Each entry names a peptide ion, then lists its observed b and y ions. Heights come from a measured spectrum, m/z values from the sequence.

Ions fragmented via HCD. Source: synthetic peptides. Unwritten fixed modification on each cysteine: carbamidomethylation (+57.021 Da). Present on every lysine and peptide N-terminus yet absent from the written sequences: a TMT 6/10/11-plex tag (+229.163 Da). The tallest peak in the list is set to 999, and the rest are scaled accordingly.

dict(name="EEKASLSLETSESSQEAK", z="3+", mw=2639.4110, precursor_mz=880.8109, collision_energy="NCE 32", peaks=[(359.2128,70,"b1"),(376.2757,310,"y1"),(423.2603,40,"b3++"),(447.3128,400,"y2"),(458.7788,90,"b4++"),(502.2949,210,"b5++"),(558.8369,290,"b6++"),(576.3555,350,"y3"),(602.3529,400,"b7++"),(658.8950,310,"b8++"),(704.4140,210,"y4"),(723.4162,999,"b9++"),(773.9401,500,"b10++"),(791.4460,300,"y5"),(817.4561,330,"b11++"),(878.4781,480,"y6"),(881.9774,460,"b12++"),(925.4934,350,"b13++"),(969.0094,160,"b14++"),(1007.5207,150,"y7"),(1033.0387,130,"b15++"),(1094.5527,200,"y8"),(1097.5599,220,"b16++"),(1133.0785,50,"b17++"),(1195.6003,190,"y9"),(1324.6429,80,"y10"),(1445.8252,40,"b9")])

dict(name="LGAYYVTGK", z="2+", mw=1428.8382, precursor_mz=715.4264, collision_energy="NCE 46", peaks=[(343.2543,470,"b1"),(376.2757,200,"y1"),(400.2757,839,"b2"),(433.2972,320,"y2"),(471.3128,999,"b3"),(534.3448,370,"y3"),(633.4133,170,"y4"),(634.3762,669,"b4"),(796.4766,100,"y5"),(797.4395,290,"b5"),(896.5079,60,"b6"),(959.5400,20,"y6"),(1030.5770,10,"y7"),(1087.5985,20,"y8")])

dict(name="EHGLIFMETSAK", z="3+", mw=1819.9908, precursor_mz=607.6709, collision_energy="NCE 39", peaks=[(248.6395,120,"b2++"),(277.1502,480,"b3++"),(333.6923,859,"b4++"),(359.2128,90,"b1"),(376.2757,440,"y1"),(390.2343,769,"b5++"),(447.3128,509,"y2"),(463.7685,230,"b6++"),(496.2717,110,"b2"),(529.2888,20,"b7++"),(534.3448,579,"y3"),(553.2932,629,"b3"),(593.8101,20,"b8++"),(635.3926,609,"y4"),(666.3773,999,"b4"),(764.4351,350,"y5"),(779.4613,460,"b5"),(895.4756,180,"y6"),(926.5297,160,"b6"),(1042.5441,80,"y7"),(1057.5702,30,"b7"),(1186.6128,10,"b8")])